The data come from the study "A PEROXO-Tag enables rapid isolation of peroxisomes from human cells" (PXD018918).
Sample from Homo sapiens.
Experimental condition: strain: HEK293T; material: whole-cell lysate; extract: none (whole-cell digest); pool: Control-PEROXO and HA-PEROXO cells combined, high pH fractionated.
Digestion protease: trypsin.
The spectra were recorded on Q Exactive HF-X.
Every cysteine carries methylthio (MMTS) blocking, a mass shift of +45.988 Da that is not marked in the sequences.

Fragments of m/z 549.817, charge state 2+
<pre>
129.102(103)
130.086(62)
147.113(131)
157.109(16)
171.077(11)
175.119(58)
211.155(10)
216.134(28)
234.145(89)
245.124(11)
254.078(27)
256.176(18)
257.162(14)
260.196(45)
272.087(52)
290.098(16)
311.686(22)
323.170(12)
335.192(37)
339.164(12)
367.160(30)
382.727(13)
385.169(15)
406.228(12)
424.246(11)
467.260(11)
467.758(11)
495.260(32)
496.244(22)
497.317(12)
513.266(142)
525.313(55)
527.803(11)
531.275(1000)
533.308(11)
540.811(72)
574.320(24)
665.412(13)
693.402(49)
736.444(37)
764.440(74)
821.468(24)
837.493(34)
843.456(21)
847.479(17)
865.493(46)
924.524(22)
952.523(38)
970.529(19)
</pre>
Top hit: RVPTAPAATSK
Assignment confidence: very high
Mods: none
Molecular formula: C47H83N15O15
Share of listed intensity explained: 40%
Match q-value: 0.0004
Protein match: G2/mitotic-specific cyclin-B1 (CCNB1, P14635)
Location: 26-36
Neutral mass: 1097.619 Da
Order not fixed by the main ion series: R1-V2, P3-A5
Labelled peaks:
147.113 → y1
129.102 → y1-H2O
234.145 → y2
764.440 → b8
540.811 → parent-H2O++
130.086 → y1-NH3
525.313 → b5
693.402 → b7
865.493 → b9
952.523 → b10
736.444 → a8
335.192 → y3
837.493 → a9
216.134 → y2-H2O
574.320 → y6
311.686 → b6++
924.524 → y10-H2O
843.456 → y9
256.176 → b2
847.479 → b9-H2O
382.727 → b8++
665.412 → a7
497.317 → a5
406.228 → y4
467.758 → b10-H2O++
424.246 → b9-H2O++